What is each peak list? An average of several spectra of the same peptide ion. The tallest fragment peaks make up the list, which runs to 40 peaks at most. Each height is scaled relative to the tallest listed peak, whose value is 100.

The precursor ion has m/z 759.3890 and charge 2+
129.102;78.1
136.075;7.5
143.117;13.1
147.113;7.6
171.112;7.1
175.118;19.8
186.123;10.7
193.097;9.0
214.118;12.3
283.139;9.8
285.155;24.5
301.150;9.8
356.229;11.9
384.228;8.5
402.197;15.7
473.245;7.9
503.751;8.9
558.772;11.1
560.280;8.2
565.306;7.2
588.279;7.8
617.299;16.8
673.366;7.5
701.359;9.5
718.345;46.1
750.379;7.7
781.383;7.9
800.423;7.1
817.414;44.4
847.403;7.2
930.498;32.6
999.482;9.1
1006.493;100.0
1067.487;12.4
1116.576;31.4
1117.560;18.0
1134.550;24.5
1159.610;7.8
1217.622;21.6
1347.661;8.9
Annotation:
| m/z | ion |
|---|---|
| 175.118 | y_1 +R |
| 473.245 | y_5 |
| 560.280 | y_6 +S |
| 617.299 | y_7 +G |
| 718.345 | y_8 +T |
| 817.414 | y_9 +V |
| 930.498 | y_10 +L |
| 1116.576 | y_11 +W |
| 1217.622 | y_12 +T |
| 673.366 | y_13++ +K |
| 301.150 | b_3 +DGK |
| 402.197 | b_4 +T |
| 588.279 | b_5 +W |
| 701.359 | b_6 +L |
| 800.423 | b_7 +V |
| 283.139 | b_3-H2O |
| 750.379 | precursor-H2O++ |
| 186.123 | int. GK |
Proposed peptide: DGKTWLVTGSPGGSR, high, 99%
Elemental formula: C65H104N20O22 | Monoisotopic mass: 1516.7634 Da | Matched intensity: 44% | Cleavages seen: 10 of 14 | Species: Escherichia coli

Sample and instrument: Sample from Escherichia coli. The data were collected using HCD fragmentation.